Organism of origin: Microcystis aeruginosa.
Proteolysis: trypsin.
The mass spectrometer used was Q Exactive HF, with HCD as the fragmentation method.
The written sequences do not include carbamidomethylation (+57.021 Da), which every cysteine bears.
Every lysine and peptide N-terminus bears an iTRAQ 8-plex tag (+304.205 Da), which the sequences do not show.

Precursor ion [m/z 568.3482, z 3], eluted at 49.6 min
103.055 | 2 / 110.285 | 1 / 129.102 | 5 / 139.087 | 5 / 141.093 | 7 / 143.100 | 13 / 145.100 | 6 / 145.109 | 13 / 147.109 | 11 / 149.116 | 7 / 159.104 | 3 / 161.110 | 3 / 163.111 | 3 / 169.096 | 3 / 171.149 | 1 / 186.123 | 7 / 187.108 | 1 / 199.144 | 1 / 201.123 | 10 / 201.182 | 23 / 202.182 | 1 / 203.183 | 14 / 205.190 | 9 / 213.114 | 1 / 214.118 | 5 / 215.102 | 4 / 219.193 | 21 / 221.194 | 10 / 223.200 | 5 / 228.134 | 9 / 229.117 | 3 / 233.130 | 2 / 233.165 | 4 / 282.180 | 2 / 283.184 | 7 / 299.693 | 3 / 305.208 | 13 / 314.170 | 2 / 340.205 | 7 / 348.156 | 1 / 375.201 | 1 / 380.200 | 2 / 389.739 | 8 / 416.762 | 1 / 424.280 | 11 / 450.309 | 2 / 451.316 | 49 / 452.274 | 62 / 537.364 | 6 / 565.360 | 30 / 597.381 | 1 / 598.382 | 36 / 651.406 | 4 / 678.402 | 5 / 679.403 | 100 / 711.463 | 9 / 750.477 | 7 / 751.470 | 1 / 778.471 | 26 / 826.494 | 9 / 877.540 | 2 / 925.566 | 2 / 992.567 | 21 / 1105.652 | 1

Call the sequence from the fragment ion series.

The 3+ precursor at m/z 568.3482 corresponds to a neutral mass of 1702.023 Da.

y ions, from the C-terminus, starting at water plus a proton (19.018):
y1 451.316: +432.298 = K(+304.21)
y2 598.382: +147.066 = F
y3 711.463: +113.081 = L/I
y4 826.494: +115.031 = D
y5 925.566: +99.072 = V
Taking the last y ion from MH+ leaves 777.46 = an unresolved gap

From the N-terminus, the b series, with one proton (1.007) as its origin:
b1 452.274: +451.267 = F with the terminal +304.21
b2 565.360: +113.086 = L/I
b3 679.403: +114.043 = N
b4 778.471: +99.068 = V
b5 877.540: +99.069 = V
b6 992.567: +115.027 = D
b7 1105.652: +113.085 = L/I
Step from the last b ion to MH+ less water: 579.37 = a gap, perhaps F + K(+304.21)

The peptide assignment is FINVVDLFK, for which the calculated mass is 1702.028 Da. Caveat: nothing in these steps tells L from I.

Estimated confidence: secure
Annotation:
- y1, 451.316
- y2, 598.382
- y2(2+), 299.693
- y3, 711.463
- y4, 826.494
- y5, 925.566
- b1, 452.274
- b2, 565.360
- b3, 679.403
- b4, 778.471
- b5, 877.540
- b6, 992.567
- b7, 1105.652
- a1, 424.280
- a2, 537.364
- a3, 651.406
- a4, 750.477
- internal-VV-28, 171.149
- internal-NV-28, 186.123
- internal-VD-28, 187.108
- internal-VV, 199.144
- internal-DL-28, 201.123
- internal-NV, 214.118
- internal-VD, 215.102
- internal-IN, 228.134
- internal-DL, 229.117
- internal-VVD, 314.170